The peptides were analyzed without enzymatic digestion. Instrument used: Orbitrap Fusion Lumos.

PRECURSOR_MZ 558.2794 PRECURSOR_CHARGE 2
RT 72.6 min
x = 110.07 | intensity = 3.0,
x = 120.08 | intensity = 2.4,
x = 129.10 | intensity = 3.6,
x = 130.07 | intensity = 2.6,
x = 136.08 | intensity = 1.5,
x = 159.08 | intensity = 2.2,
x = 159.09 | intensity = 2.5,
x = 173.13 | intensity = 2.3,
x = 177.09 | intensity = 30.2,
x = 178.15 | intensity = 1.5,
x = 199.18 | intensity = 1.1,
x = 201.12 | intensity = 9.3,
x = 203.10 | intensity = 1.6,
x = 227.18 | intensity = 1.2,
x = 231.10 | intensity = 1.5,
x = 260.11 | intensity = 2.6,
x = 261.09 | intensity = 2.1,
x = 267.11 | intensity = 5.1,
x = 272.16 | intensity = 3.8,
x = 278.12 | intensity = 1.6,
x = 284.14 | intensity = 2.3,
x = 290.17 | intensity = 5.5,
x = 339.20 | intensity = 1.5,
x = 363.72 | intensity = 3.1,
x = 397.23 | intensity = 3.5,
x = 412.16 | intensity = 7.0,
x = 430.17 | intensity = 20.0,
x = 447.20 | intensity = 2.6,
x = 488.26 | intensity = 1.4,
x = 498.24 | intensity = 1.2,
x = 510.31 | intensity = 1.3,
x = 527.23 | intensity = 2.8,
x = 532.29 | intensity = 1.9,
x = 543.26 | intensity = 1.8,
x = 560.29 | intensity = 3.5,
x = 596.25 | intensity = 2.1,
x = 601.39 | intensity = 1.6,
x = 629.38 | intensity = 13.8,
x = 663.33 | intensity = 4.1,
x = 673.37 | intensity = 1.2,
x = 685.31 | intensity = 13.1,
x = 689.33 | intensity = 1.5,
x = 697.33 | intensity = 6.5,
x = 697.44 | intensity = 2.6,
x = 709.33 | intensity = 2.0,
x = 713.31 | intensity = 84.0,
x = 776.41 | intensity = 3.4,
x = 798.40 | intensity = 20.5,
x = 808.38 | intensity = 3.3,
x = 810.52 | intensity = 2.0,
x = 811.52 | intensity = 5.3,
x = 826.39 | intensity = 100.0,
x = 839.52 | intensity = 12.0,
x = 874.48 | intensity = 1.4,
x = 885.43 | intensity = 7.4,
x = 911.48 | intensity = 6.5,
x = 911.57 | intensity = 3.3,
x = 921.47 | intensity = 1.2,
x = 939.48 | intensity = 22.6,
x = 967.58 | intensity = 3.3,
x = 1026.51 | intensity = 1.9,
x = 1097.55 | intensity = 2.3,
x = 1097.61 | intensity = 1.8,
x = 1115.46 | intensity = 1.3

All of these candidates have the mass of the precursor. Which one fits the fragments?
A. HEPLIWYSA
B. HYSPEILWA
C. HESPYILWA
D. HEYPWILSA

The answer is D, HEYPWILSA.

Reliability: very high
Fragment assignments:
imm. H 110.07
imm. Y 136.08
y2-H2O 159.08
imm. W 159.09
int(LS-CO) 173.13
y2 177.09
int(IL-CO) 199.18
int(LS) 201.12
int(IL) 227.18
b2 267.11
y3-H2O 272.16
int(PW) 284.14
y3 290.17
int(PWI) 397.23
b3-H2O 412.16
b3 430.17
int(YPW) 447.20
int(PWIL) 510.31
b4 527.23
int(YPWI) 560.29
a5 685.31
b5 713.31
a6 798.40
b6-H2O 808.38
b6 826.39
a7 911.48
b7-H2O 921.47
b7 939.48
b8 1026.51